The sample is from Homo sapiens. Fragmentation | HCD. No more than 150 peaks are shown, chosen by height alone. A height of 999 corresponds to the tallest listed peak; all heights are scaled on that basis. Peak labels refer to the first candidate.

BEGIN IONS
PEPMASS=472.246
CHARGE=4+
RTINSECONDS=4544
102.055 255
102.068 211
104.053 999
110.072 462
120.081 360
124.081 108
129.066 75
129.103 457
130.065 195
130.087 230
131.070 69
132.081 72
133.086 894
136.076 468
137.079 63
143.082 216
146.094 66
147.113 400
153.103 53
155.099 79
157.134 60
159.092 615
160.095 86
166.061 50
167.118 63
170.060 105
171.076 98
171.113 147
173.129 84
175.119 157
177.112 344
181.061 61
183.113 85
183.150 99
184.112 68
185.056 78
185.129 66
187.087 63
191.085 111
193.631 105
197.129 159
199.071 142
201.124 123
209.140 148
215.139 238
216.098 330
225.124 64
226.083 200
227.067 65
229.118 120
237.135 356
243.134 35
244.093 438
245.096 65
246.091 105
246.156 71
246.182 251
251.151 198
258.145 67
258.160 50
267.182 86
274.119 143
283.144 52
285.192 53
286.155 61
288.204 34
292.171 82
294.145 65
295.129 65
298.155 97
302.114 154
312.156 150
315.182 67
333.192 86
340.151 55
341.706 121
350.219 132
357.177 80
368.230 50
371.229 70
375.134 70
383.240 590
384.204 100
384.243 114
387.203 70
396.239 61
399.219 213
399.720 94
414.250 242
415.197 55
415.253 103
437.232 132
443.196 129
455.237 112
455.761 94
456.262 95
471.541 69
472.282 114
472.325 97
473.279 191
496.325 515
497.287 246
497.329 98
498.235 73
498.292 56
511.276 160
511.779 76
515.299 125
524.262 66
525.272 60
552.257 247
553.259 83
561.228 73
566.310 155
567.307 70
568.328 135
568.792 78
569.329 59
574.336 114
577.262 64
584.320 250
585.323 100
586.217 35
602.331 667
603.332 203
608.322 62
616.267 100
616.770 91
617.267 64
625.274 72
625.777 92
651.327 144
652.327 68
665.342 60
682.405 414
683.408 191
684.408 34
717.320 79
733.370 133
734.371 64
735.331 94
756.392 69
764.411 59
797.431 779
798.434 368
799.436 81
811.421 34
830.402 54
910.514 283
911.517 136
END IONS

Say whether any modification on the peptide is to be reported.
No.

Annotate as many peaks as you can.
- 147.113: y1
- 246.182: y2
- 383.240: y3
- 496.325: y4
- 682.405: y5
- 341.706: y5^2
- 797.431: y6
- 399.219: y6^2
- 910.514: y7
- 455.761: y7^2
- 315.182: b2
- 414.250: b3
- 515.299: b4
- 602.331: b5
- 733.370: b6
- 129.103: y1-18
- 130.087: y1-17
- 333.192: y5-17^2
- 511.276: y8-18^2
- 568.792: y9-17^2
- 298.155: b2-17
- 396.239: b3-18
- 497.287: b4-18
- 584.320: b5-18
- 574.336: a5
- 173.129: internal-VT-28
- 183.113: internal-VT-18
- 201.124: internal-VT
- 209.140: internal-HV-28
- 215.139: internal-EI-28
- 216.098: internal-NE-28
- 225.124: internal-EI-18
- 226.083: internal-NE-18
- 229.118: internal-ID
- 237.135: internal-HV
- 243.134: internal-EI
- 244.093: internal-NE
- 246.091: internal-MN
- 251.151: internal-LH
- 258.160: internal-WV-28
- 274.119: internal-DW-28
- 286.155: internal-WV
- 302.114: internal-DW
- 350.219: internal-LHV
- 357.177: internal-NEI
- 375.134: internal-MNE
- 387.203: internal-WVT
- 415.197: internal-IDW
- 437.232: internal-WLH
- 552.257: internal-DWLH
- 102.055: imm. E
- 104.053: imm. M
- 110.072: imm. H
- 159.092: imm. W
- 160.095: imm. W+i
- 245.096: internal-NE+i
- 384.243: y3+i
- 399.720: y6^2+i
- 415.253: b3+i
- 456.262: y7^2+i
- 497.329: y4+i
- 498.292: b4-18+i
- 511.779: y8-18^2+i
- 553.259: internal-DWLH+i
- 585.323: b5-18+i
- 603.332: b5+i
- 683.408: y5+i
- 684.408: y5+2i
- 734.371: b6+i
- 798.434: y6+i
- 799.436: y6+2i
- 911.517: y7+i

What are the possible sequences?
KWVTSMNEIDWLHVK [99%]

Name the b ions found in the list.
b2, b3, b4, b5 and b6.

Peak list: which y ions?
y1, y2, y3, y4, y5, y6 and y7.

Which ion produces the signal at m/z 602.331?
m/z 602.331 = b5; the first 5 residues (KWVTS), charge 1+.

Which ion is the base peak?
You are looking at imm. M at m/z 104.053, which corresponds to the immonium ion of methionine.